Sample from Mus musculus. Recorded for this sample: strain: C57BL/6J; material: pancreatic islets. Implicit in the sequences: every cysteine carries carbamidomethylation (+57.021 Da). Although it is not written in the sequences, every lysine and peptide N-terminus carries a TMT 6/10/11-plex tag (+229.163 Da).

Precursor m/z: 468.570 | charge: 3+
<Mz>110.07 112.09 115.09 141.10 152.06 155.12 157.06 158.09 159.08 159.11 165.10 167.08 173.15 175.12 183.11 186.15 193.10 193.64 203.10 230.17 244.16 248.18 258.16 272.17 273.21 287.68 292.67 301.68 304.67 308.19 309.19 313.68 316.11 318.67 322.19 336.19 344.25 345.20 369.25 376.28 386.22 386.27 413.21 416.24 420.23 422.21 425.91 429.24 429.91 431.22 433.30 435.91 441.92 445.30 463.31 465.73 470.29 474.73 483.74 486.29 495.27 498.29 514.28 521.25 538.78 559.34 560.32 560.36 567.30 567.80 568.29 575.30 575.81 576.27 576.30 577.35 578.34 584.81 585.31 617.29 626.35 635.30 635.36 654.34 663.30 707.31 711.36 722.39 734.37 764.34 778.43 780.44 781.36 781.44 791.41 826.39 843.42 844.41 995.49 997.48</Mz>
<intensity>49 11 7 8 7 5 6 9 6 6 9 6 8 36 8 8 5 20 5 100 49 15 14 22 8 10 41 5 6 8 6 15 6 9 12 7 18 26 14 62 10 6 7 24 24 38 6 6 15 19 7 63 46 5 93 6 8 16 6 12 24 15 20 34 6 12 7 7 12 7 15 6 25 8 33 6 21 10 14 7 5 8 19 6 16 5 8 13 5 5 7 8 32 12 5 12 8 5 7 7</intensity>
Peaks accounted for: {"112.09": "immonium R-NH3", "193.64": "b1²⁺", "230.17": "tag ion", "258.16": "b2²⁺", "292.67": "b3-H3PO4²⁺", "336.19": "b4-H3PO4²⁺", "376.28": "y1", "386.27": "b1", "422.21": "b6-H3PO4²⁺", "435.91": "precursor-H3PO4³⁺", "445.30": "y2-H2O", "463.31": "y2", "465.73": "b7-H3PO4²⁺", "498.29": "b2-NH3", "560.32": "y3-H2O", "578.34": "y3", "635.36": "y4", "722.39": "y5", "791.41": "y6-H3PO4", "843.42": "b6-H3PO4", "844.41": "b6-H3PO4 M+1"}
Best hit: RES[+79.9663]SGDSK (confidence 0.90); else RESS[+79.9663]GDSK (confidence 0.05)
Positional isomers that this scan does not fully resolve.
Formula: C48[13C]8H97N14[15N]2O23P
Theoretical neutral mass: 1402.6859 Da
Backbone bonds with an ion: 7 of 7
Taxon: Mus musculus